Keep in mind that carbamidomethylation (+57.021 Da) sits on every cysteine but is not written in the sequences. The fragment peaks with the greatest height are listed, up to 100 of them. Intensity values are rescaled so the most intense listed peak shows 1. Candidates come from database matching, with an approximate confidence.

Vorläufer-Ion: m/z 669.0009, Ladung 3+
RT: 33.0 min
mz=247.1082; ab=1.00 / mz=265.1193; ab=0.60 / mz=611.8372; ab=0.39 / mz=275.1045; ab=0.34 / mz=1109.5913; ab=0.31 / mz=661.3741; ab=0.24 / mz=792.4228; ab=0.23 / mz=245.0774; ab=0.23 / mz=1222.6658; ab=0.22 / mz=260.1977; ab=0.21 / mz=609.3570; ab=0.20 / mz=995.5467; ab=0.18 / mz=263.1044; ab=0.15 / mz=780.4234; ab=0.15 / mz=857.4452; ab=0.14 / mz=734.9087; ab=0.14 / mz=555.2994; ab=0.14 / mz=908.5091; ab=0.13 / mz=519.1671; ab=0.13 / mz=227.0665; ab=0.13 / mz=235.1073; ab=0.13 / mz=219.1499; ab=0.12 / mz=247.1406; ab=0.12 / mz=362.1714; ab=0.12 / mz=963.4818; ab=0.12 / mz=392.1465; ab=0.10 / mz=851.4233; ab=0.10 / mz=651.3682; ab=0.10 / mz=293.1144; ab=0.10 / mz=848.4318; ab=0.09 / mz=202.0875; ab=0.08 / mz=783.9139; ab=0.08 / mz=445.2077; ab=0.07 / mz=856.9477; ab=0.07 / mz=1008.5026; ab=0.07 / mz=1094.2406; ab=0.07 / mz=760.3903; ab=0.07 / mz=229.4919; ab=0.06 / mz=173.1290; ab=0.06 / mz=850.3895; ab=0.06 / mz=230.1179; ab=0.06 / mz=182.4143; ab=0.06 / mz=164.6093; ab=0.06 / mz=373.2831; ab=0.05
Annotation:
ion	m/z
int(ED-H2O)	227.0665
int(DF-CO)	235.1073
int(ED)	245.0774
y2	260.1977
int(DF)	263.1044
a2	265.1193
b2-H2O	275.1045
b2	293.1144
int(DFV)	362.1714
y3	373.2831
int(EDF)	392.1465
b4-H2O	519.1671
y9^2+	555.2994
y10^2+	611.8372
y5	651.3682
y11^2+	661.3741
y12^2+	734.9087
y6	780.4234
y13-NH3^2+	783.9139
y13^2+	792.4228
y14-NH3^2+	848.4318
y14^2+	856.9477
y14^2+ isotope	857.4452
y7	908.5091
y8	995.5467
y9	1109.5913
y10	1222.6658
Possible identities:
  EYEDFVLNSKEYDIIK (confident, 99%)
Mods: none | Theoretical neutral mass: 2003.9728 Da | Error: +4.0 ppm | Bonds covered: 12 of 15 | Observed mass: 2003.981 Da

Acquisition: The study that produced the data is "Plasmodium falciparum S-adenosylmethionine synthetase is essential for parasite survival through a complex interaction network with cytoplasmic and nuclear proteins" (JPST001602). Conditions of this sample: organism: Plasmodium falciparum; strain: NF54; extract: streptavidin pull-down of biotinylated proteins; method: nanoLC-MS/MS Orbitrap Exploris 480 DDA positive mode. Cleaved with trypsin. Fragmentation by HCD.